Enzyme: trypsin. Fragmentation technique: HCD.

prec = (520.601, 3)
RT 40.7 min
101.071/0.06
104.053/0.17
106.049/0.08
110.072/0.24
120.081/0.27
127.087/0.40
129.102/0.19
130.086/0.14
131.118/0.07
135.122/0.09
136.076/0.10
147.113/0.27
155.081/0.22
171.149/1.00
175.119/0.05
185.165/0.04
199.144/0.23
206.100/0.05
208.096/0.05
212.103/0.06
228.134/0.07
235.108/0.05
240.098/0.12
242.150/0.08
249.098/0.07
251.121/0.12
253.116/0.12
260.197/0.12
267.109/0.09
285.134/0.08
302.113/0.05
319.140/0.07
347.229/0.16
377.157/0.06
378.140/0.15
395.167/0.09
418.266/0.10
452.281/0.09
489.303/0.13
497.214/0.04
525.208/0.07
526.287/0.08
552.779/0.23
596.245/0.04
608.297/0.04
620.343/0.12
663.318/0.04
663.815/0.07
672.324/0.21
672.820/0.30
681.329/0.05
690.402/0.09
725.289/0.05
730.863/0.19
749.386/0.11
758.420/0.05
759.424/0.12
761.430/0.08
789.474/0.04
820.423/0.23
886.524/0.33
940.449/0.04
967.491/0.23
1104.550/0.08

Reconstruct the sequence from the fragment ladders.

The precursor ion at m/z 520.601 carries charge 3+, so its neutral mass is 1558.781 Da.

The y ladder begins at 19.018 (water plus a proton) and is read from the C-terminus:
y1 147.113: +128.095 = K
y2 260.197: +113.084 = L/I
y3 347.229: +87.032 = S
y4 418.266: +71.037 = A
y5 489.303: +71.037 = A
y6 620.343: +131.040 = M
y7 749.386: +129.043 = E
y8 820.423: +71.037 = A
y9 967.491: +147.068 = F
y10 1104.550: +137.059 = H
Remaining mass between the last y ion and MH+: 455.24 = residues left unassigned

b-ion series, N-terminus onward, starting at 1.007 (a proton):
b2 199.144: +198.137 = perhaps V + V
b(n) 940.449: +741.305 = residues left unassigned

Joining the ladders at b 199.144 and y 1104.550: 257.10 = a gap, perhaps A + W, or C(+57.02) + P, or E + Q

Combined: <198.137><257.10>HFAEMAASLK. These steps give only the mass of each gap. Any L could be I.

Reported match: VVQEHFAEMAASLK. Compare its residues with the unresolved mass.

Gap 198.137 -> VV (198.137)
Gap 257.10 -> QE (257.101)
Calculated mass 1558.781 Da; observed 1558.781 Da.

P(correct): 99%
Peak annotations: a2 at 171.15; y12-NH3²⁺ at 672.82; immonium F at 120.08; y1 at 147.11; immonium H at 110.07; y8 at 820.42; y10²⁺ at 552.78; y9 at 967.49; b2 at 199.14; y12-H2O²⁺ at 672.32; y1-H2O at 129.10; y13²⁺ at 730.86; immonium M at 104.05; y3 at 347.23; y1-NH3 at 130.09; y5 at 489.30; y2 at 260.20; y6 at 620.34; y7 at 749.39; y4 at 418.27; internal EH at 267.11; internal QEH at 395.17; internal HF at 285.13; y10 at 1104.55; internal VQ at 228.13; internal EH-H2O at 249.10; internal QEH-H2O at 377.16; immonium Q at 101.07; y12²⁺ at 681.33; y11-H2O²⁺ at 608.30; b8 at 940.45